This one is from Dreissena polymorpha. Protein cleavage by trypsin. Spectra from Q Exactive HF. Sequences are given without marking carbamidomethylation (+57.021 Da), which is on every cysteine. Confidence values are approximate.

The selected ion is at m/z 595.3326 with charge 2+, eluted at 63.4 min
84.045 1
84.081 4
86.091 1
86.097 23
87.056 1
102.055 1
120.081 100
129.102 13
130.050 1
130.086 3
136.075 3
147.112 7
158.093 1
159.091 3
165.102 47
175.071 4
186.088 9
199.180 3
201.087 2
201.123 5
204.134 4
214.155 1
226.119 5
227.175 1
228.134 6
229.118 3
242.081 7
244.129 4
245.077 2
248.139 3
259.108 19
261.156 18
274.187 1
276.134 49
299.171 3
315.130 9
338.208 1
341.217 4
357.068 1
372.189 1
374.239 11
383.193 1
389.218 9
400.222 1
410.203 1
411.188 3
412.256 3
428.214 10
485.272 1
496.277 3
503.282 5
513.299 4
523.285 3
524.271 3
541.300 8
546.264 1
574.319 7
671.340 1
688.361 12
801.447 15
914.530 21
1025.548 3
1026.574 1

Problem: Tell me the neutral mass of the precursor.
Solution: The neutral mass is 1188.651 Da, from (m/z − 1.00728) × 2.

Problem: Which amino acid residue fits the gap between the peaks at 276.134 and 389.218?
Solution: Peak-to-peak difference 113.084; matches leucine or isoleucine (L/I), residue mass 113.084.

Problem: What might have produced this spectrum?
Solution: FQLLNAEINK
Match probability: 0.99

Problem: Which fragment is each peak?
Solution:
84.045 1 immonium E-H2O
84.081 4 immonium K-NH3
86.091 1 none
86.097 23 immonium L/I
87.056 1 immonium N
102.055 1 immonium E
120.081 100 immonium F
129.102 13 y1-H2O
130.050 1 none
130.086 3 y1-NH3
136.075 3 none
147.112 7 y1
158.093 1 int(NA-CO)
159.091 3 none
165.102 47 none
175.071 4 none
186.088 9 int(NA)
199.180 3 int(LL-CO)
201.087 2 int(AE)
201.123 5 none
204.134 4 none
214.155 1 none
226.119 5 none
227.175 1 int(LL)
228.134 6 int(LN)
229.118 3 none
242.081 7 none
244.129 4 y2-NH3
245.077 2 none
248.139 3 a2
259.108 19 b2-NH3
261.156 18 y2
274.187 1 none
276.134 49 b2
299.171 3 int(LNA)
315.130 9 int(NAE)
338.208 1 none
341.217 4 int(LLN)
357.068 1 none
372.189 1 b3-NH3
374.239 11 y3
383.193 1 none
389.218 9 b3
400.222 1 none
410.203 1 none
411.188 3 none
412.256 3 int(LLNA)
428.214 10 int(LNAE)
485.272 1 b4-NH3
496.277 3 none
503.282 5 y4
513.299 4 none
523.285 3 none
524.271 3 none
541.300 8 none
546.264 1 none
574.319 7 y5
671.340 1 y6-NH3
688.361 12 y6
801.447 15 y7
914.530 21 y8
1025.548 3 b9-H2O
1026.574 1 none

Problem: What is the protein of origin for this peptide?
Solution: C-type lectin domain-containing protein (DPMN_100978, A0A9D4LHW8), residues 139 to 148.